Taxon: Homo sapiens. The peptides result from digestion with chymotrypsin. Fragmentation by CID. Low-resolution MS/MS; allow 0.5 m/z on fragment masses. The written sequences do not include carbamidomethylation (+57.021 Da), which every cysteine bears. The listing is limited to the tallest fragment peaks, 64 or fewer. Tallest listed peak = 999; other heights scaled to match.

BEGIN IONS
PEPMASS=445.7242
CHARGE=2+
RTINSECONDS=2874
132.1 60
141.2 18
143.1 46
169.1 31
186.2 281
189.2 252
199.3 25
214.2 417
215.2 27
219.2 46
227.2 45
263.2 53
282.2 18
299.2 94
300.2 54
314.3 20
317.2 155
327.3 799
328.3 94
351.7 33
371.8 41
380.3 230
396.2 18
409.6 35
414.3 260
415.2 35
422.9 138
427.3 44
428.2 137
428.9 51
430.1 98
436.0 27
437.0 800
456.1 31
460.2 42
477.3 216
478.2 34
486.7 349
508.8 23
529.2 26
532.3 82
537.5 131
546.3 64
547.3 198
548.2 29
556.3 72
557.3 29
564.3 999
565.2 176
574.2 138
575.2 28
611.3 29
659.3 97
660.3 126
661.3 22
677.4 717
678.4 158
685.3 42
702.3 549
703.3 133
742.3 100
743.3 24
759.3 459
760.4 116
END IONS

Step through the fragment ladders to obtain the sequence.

The precursor's neutral mass is 889.434 Da, given m/z 445.7242 and charge 2+.

The y series goes from the C-terminus, and its starting value is water plus a proton (19.018):
y1 132.1: +113.1 = L/I
y2 189.2: +57.1 = G
y3 317.2: +128.0 = K/Q
y4 477.3: +160.1 = C(+57.02)
y5 564.3: +87.0 = S
y6 677.4: +113.1 = L/I
Subtract the last y ion from the whole peptide (MH+): 213.0 = a gap consistent with G + R, or N + V

b ions read from the N-terminal end; the starting point is a proton (1.007):
b2 214.2: +213.2 = a gap consistent with G + R, or N + V
b3 327.3: +113.1 = L/I
b4 414.3: +87.0 = S
b5 574.2: +159.9 = C(+57.02)
b6 702.3: +128.1 = K/Q
b7 759.3: +57.0 = G
Step from the final b ion to the whole peptide (MH+ - H2O): 113.1 = L/I

Result: (213.2 Da)LSC(K/Q)GL, incomplete where a mass is shown. Any L could be I.

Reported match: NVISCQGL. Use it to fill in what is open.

213.2 Da is NV, whose residues add up to 213.111.
The whole peptide comes to 889.433 Da, against 889.434 measured.

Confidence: very strong
Assigned peaks: y1 132.1; a2 186.2; y2 189.2; b2 214.2; a3 or y3-H2O 299.2; y3 317.2; b3 327.3; b4-H2O 396.2; b4 414.3; b4 13C 415.2; precursor-H2O²⁺ 437.0; y4-NH3 460.2; y4 477.3; y4 13C 478.2; y5-NH3 547.3; y5-NH3 13C 548.2; b5-H2O 556.3; y5 564.3; y5 13C 565.2; b5 574.2; b5 13C 575.2; y6-H2O 659.3; y6-NH3 660.3; y6-NH3 13C 661.3; y6 677.4; y6 13C 678.4; b6-NH3 685.3; b6 702.3; b6 13C 703.3; b7-NH3 742.3; b7-NH3 13C 743.3; b7 759.3; b7 13C 760.4